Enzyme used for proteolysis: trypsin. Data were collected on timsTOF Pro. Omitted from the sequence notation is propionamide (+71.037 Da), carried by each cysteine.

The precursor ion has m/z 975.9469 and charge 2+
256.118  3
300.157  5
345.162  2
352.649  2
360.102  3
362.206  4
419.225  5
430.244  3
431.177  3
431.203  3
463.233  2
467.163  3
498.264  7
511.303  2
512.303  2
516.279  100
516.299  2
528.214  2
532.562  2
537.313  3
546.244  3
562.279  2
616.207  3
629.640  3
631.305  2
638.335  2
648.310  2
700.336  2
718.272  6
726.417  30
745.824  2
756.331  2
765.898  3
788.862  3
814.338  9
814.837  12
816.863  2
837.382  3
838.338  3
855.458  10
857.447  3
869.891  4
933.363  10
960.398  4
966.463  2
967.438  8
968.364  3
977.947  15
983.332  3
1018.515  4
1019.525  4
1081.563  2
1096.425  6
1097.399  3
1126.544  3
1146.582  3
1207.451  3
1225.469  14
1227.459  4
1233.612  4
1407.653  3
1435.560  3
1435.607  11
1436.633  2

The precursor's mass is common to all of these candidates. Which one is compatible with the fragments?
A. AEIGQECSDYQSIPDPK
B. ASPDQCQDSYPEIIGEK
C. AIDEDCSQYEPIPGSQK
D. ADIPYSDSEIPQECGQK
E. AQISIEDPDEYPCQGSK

Candidate C: AIDEDCSQYEPIPGSQK. Matched b and y ions stand at 0 for A, 0 for B, 15 for C, 1 for D and 1 for E.

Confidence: high, 99%
Labelled peaks:
y3 362.206
y4 419.225
y5 516.279
y7 726.417
y8 855.458
y9 1018.515
y10 1146.582
y11 1233.612
y12 1407.653
b3 300.157
b6 718.272
b8 933.363
b9 1096.425
b10 1225.469
b12 1435.607
y5-H2O 498.264
b10-H2O 1207.451
precursor-NH3^2 967.438
int. DED 360.102
y9 M+1 1019.525